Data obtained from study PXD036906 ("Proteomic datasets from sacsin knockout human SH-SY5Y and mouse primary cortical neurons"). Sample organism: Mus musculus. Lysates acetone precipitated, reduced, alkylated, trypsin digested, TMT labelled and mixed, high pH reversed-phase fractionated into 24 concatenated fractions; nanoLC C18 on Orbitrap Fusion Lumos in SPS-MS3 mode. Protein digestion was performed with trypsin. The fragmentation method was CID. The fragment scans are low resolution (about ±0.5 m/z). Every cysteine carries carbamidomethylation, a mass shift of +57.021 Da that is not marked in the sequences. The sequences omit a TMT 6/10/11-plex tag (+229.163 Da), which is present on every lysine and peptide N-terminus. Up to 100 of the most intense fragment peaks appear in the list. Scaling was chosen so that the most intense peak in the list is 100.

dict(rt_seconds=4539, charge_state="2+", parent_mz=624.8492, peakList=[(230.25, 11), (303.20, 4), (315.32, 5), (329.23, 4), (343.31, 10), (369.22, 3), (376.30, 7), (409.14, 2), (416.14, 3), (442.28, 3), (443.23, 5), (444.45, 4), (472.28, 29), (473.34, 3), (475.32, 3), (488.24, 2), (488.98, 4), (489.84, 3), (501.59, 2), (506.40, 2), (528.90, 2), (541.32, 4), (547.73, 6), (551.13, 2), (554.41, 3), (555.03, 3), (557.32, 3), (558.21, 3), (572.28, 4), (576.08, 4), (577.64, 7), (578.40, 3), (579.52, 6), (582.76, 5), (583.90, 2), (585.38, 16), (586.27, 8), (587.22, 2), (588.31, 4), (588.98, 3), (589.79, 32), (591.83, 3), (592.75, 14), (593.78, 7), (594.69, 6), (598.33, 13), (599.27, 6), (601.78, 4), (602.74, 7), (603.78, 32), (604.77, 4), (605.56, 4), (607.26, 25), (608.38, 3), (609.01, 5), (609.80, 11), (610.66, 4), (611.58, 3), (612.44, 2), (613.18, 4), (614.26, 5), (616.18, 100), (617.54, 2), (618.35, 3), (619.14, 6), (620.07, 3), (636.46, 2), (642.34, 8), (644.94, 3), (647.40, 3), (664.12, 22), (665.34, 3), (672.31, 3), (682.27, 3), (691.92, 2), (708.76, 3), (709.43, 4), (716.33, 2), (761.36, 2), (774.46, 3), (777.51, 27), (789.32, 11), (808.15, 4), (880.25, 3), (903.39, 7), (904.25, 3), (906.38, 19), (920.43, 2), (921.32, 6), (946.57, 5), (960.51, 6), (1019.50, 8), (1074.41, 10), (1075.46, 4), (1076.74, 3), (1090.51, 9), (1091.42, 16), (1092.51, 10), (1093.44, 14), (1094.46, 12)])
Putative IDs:
1. LEIGFNGNR	99%
Modifications: only the fixed ones
Monoisotopic mass: 1247.6825 Da
Matched intensity: 41%
Backbone bonds with an ion: 8 of 8
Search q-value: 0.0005
Organism: Mus musculus
What each peak is: {"343.31": "b1", "472.28": "b2", "473.34": "b2 13C", "557.32": "a3", "585.38": "b3", "607.26": "y5", "608.38": "y5 13C", "616.18": "precursor-H2O(2+)", "642.34": "b4", "664.12": "y6", "777.51": "y7", "789.32": "b5", "903.39": "b6", "904.25": "b6 13C", "906.38": "y8", "960.51": "b7", "1074.41": "b8", "1075.46": "b8 13C"}